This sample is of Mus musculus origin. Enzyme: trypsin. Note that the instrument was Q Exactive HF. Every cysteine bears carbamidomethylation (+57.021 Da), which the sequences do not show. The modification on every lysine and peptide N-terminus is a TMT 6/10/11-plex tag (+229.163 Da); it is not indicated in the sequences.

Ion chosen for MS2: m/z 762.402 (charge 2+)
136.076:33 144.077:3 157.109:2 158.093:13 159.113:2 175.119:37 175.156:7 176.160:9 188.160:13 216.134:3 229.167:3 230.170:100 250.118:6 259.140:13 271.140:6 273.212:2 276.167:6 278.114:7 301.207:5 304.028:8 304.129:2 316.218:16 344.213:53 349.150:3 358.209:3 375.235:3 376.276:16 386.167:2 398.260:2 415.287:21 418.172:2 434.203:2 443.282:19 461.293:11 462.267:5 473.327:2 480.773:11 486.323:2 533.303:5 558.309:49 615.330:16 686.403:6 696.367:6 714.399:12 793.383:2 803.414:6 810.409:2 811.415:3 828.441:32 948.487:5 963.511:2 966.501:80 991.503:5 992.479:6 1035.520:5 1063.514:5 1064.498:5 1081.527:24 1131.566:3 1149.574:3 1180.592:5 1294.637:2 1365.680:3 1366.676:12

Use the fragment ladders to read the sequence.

Neutral precursor mass: 1522.789 Da, from m/z 762.402 at charge 2+.

y series read C-terminus first; origin at water plus a proton (19.018):
y1 175.119: +156.101 = R
y2 276.167: +101.048 = T
y3 375.235: +99.068 = V
y4 462.267: +87.032 = S
y5 533.303: +71.036 = A
y6 696.367: +163.064 = Y
y7 810.409: +114.042 = N
y? 966.501: +156.092 = possibly R, or G + V
y? 1081.527: +115.026 = perhaps D
y? 1180.592: +99.065 = V
Last y -> MH+ (whole peptide): 343.20 = N with the terminal +229.16

Series: b; read from: N-terminus; start: a proton (1.007):
b1 344.213: +343.206 = N with the terminal +229.16
b2 443.282: +99.069 = V
b3 558.309: +115.027 = perhaps D
b4 615.330: +57.021 = G
b5 714.399: +99.069 = V
b6 828.441: +114.042 = N
b7 991.503: +163.062 = Y
b9 1149.574: +158.071 = possibly A + S, or G + T
From: last b ion; to: whole peptide (MH+ - H2O); difference: 356.21 = a gap (residues unknown)

Together the steps give NV<115.027>GVNYASVTR, with each open stretch written as its mass.

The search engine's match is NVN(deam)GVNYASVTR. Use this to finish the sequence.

- N(deam): calculated 115.027, observed 115.027
Total: 1522.794 Da calculated, 1522.789 Da from the precursor.

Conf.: firm, 99%
Explained peaks:
230.170 whole tag
966.501 y9
344.213 b1
558.309 b3
175.119 y1
136.076 imm Y
828.441 b6
1081.527 y10
415.287 a2
443.282 b2
615.330 b4
316.218 a1
259.140 y2-NH3
158.093 y1-NH3
714.399 b5
278.114 internal-NY
276.167 y2
271.140 internal-GVN
686.403 a5
250.118 internal-NY-CO
696.367 y6
991.503 b7
1180.592 y11
1063.514 y10-H2O
533.303 y5
948.487 y9-H2O
462.267 y4
1064.498 y10-NH3
349.150 internal-NYA
1149.574 b9
375.235 y3
811.415 b6-NH3
1131.566 b9-H2O
358.209 y3-NH3
963.511 a7
810.409 y7
386.167 internal-N(deam)GVN
434.203 internal-GVNY
793.383 y7-NH3
157.109 y1-H2O